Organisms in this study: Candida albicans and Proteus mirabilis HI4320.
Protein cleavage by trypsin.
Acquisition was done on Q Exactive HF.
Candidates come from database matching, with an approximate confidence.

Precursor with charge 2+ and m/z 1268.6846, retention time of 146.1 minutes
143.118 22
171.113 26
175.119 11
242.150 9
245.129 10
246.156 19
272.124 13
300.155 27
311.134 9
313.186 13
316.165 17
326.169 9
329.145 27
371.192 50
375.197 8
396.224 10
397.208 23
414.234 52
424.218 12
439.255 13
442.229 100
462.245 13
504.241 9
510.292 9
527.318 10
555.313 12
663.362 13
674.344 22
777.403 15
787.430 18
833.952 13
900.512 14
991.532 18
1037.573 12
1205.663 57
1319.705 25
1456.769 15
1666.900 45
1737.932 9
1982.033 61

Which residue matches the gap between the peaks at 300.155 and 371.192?
Gap of 71.037 observed, consistent with residue mass 71.037 for alanine (A).

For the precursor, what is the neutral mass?
2535.355 Da, calculated as (m/z − 1.00728) × 2.

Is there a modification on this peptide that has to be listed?
Nope.

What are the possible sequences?
GIEAAIPFAPLHNPAHLIGIEEAR 99%

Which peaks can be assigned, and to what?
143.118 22 a2
171.113 26 b2
175.119 11 y1
242.150 9 ?
245.129 10 PF internal
246.156 19 y2
272.124 13 EAA internal
300.155 27 b3
311.134 9 ?
313.186 13 ?
316.165 17 PFA internal
326.169 9 ?
329.145 27 ?
371.192 50 b4
375.197 8 y3
396.224 10 ?
397.208 23 ?
414.234 52 a5
424.218 12 b5-H2O
439.255 13 ?
442.229 100 b5
462.245 13 PLHN internal
504.241 9 y4
510.292 9 ?
527.318 10 a6
555.313 12 b6
663.362 13 PFAPLH internal
674.344 22 y6
777.403 15 ?
787.430 18 y7
833.952 13 y15^2
900.512 14 y8
991.532 18 y18^2
1037.573 12 y9
1205.663 57 y11
1319.705 25 y12
1456.769 15 y13
1666.900 45 y15
1737.932 9 y16
1982.033 61 ?